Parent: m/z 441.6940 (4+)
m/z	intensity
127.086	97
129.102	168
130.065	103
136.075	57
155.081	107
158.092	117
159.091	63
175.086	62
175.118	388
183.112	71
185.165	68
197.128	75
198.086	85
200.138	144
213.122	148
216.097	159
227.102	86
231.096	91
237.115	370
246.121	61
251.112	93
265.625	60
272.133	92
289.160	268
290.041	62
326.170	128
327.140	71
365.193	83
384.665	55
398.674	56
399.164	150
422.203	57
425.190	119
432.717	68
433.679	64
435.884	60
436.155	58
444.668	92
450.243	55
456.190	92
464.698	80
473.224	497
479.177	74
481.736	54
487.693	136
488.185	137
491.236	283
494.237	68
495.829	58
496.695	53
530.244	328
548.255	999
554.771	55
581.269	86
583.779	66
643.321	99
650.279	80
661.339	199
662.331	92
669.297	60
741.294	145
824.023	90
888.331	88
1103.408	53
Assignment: NIHESC[+57.0215]M[+15.9949]SQIGW[+15.9949]NR, probability 90%
Mods: carbamidomethylation on C6, oxidation on M7 and oxidation on W12 | Formula: C71H110N24O25S2 | Calculated monoisotopic mass: 1762.7515 Da | Precursor mass error: -2.6 ppm | Cleavages seen: 11 of 13 | Protein match: Glucose-6-phosphate 1-dehydrogenase (G6PD, P11413)
Annotation: y1-NH3 = 158.092, imm. W = 159.091, y1 = 175.118, int. SQ-H2O = 198.086, a2 = 200.138, int. SQ = 216.097, y3^2 = 246.121, y2-NH3 = 272.133, y2 = 289.160, b3 = 365.193, b7-NH3^2 = 436.155, b7^2 = 444.668, y3-H2O = 473.224, b8-H2O^2 = 479.177, b8^2 = 488.185, y3 = 491.236, b4 = 494.237, y4-H2O = 530.244, y4 = 548.255, b5 = 581.269, y5 = 661.339, b6 = 741.294, b7 = 888.331, b9 = 1103.408

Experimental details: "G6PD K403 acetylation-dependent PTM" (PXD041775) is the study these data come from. The sample was taken from Homo sapiens. The study asks which posttranslational modifications of G6PD depend on acetylation of lysine 403. Site-specifically acetylated, Flag-tagged G6PD (acetyl-K403, or a control variant) was expressed in HEK293T cells by genetic code expansion, co-expressed with active Fyn kinase or catalytically inactive Fyn. It was then immunoprecipitated and analysed by LC-MS/MS for modification sites. Sample conditions: strain: HEK293T; material: immunoprecipitated Flag-tagged G6PD (gel band); extract: anti-Flag immunoprecipitation, in-gel tryptic digest. Proteolysis was carried out with trypsin. The instrument was Q Exactive, and the fragmentation method was HCD.